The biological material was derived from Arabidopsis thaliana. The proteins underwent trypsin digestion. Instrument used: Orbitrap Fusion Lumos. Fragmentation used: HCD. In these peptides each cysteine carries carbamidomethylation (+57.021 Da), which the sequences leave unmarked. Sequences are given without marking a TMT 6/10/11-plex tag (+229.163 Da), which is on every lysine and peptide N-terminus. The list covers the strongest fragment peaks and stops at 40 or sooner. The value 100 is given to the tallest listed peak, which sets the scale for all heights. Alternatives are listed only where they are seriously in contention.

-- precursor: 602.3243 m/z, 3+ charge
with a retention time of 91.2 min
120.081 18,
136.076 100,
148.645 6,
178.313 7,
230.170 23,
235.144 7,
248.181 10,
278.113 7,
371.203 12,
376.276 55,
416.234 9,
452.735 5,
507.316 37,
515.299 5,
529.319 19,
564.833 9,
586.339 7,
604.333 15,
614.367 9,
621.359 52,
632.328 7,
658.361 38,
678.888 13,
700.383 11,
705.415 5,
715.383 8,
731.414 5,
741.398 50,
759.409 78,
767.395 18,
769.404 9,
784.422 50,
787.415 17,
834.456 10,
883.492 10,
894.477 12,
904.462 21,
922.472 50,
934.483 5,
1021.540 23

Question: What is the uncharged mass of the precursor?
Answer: The neutral mass is 1803.951 Da, from (m/z − 1.00728) × 3.

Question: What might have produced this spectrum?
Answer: N[+0.9840]ALETYVYNMK
Reliability: near certain, 98%
Next best: -

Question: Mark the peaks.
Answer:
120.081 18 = ?,
136.076 100 = imm(Y),
148.645 6 = ?,
178.313 7 = ?,
230.170 23 = tag ion,
235.144 7 = ?,
248.181 10 = ?,
278.113 7 = internal YN,
371.203 12 = ?,
376.276 55 = y1,
416.234 9 = b2,
452.735 5 = ?,
507.316 37 = y2,
515.299 5 = ?,
529.319 19 = b3,
564.833 9 = ?,
586.339 7 = ?,
604.333 15 = y3-NH3,
614.367 9 = ?,
621.359 52 = y3,
632.328 7 = ?,
658.361 38 = b4,
678.888 13 = ?,
700.383 11 = ?,
705.415 5 = ?,
715.383 8 = ?,
731.414 5 = a5,
741.398 50 = b5-H2O,
759.409 78 = b5,
767.395 18 = y4-NH3,
769.404 9 = ?,
784.422 50 = y4,
787.415 17 = ?,
834.456 10 = ?,
883.492 10 = y5,
894.477 12 = a6,
904.462 21 = b6-H2O,
922.472 50 = b6,
934.483 5 = ?,
1021.540 23 = b7

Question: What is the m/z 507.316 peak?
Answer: m/z 507.316 corresponds to y2, i.e. the last 2 residues (MK), charge 1+.

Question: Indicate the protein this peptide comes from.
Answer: Heat shock 70 kDa protein BIP1 (BIP1, Q9LKR3), residues 571 to 581 (not unique: other genes encoding it, 4).

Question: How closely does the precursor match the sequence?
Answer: The m/z calculates to 602.3234, so the error is +1.6 ppm.